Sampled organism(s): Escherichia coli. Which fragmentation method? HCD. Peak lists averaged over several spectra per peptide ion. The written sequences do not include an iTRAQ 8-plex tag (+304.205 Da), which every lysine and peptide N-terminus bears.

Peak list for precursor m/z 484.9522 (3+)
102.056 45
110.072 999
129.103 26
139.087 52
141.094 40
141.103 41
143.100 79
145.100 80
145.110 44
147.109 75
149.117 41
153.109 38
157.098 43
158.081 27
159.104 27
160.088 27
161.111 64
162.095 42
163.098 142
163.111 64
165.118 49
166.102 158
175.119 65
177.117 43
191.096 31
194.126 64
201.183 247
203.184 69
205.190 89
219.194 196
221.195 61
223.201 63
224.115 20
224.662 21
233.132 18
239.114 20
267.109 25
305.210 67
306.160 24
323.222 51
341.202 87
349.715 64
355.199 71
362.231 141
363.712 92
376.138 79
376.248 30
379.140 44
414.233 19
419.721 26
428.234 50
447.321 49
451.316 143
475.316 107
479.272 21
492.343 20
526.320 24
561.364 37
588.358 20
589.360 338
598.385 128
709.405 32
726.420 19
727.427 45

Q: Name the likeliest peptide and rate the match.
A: GLNHEFK
Confidence: 99%

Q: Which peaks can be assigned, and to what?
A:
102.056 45 imm E
110.072 999 imm H
129.103 26 unknown
139.087 52 unknown
141.094 40 unknown
141.103 41 unknown
143.100 79 unknown
145.100 80 unknown
145.110 44 unknown
147.109 75 unknown
149.117 41 unknown
153.109 38 unknown
157.098 43 unknown
158.081 27 unknown
159.104 27 unknown
160.088 27 unknown
161.111 64 unknown
162.095 42 unknown
163.098 142 unknown
163.111 64 unknown
165.118 49 unknown
166.102 158 unknown
175.119 65 unknown
177.117 43 unknown
191.096 31 unknown
194.126 64 unknown
201.183 247 unknown
203.184 69 unknown
205.190 89 unknown
219.194 196 unknown
221.195 61 unknown
223.201 63 unknown
224.115 20 unknown
224.662 21 unknown
233.132 18 unknown
239.114 20 int. HE-28
267.109 25 int. HE
305.210 67 whole tag
306.160 24 unknown
323.222 51 unknown
341.202 87 unknown
349.715 64 unknown
355.199 71 b(4)-17^2+
362.231 141 b(1)
363.712 92 b(4)^2+
376.138 79 unknown
376.248 30 unknown
379.140 44 unknown
414.233 19 unknown
419.721 26 b(5)-17^2+
428.234 50 b(5)^2+
447.321 49 a(2)
451.316 143 y(1)
475.316 107 b(2)
479.272 21 precursor-17^3+
492.343 20 unknown
526.320 24 unknown
561.364 37 a(3)
588.358 20 unknown
589.360 338 b(3)
598.385 128 y(2)
709.405 32 unknown
726.420 19 b(4)
727.427 45 y(3)

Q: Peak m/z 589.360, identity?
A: At m/z 589.360 the ion is b(3), which denotes the first 3 residues (GLN), charge 1+.